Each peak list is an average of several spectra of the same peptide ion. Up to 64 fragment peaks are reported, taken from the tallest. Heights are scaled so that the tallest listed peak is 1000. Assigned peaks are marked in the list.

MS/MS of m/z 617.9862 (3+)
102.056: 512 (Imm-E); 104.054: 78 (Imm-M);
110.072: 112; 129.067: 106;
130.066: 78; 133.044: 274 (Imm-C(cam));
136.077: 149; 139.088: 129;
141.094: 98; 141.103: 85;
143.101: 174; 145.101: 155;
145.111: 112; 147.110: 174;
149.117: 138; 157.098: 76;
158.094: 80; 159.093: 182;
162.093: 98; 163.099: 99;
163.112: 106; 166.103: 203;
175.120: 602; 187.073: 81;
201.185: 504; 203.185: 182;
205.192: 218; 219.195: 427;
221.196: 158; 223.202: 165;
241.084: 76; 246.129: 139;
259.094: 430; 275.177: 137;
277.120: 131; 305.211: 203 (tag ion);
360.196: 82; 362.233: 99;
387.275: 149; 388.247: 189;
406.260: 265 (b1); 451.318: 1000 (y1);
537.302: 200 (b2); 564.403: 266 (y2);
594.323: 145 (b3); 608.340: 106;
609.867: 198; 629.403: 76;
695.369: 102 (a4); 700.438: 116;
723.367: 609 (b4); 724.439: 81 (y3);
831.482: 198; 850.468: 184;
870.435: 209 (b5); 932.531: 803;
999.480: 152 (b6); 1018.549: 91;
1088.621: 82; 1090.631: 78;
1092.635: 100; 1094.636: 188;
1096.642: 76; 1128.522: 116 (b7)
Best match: (itraq8)-TMGEFEEC(cam)LK(itraq8), probability 0.99
Mods: an iTRAQ 8-plex tag on the N-terminus, carbamidomethylation on C8 and an iTRAQ 8-plex tag on K10; Molecular formula: C66[13C]14H130N18[15N]2O25S2; Calculated monoisotopic mass: 1850.9368 Da; Bond coverage: 9 of 9; Residues the ladder does not order: none

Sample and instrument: The sample was obtained from Escherichia coli. Frag. method: HCD.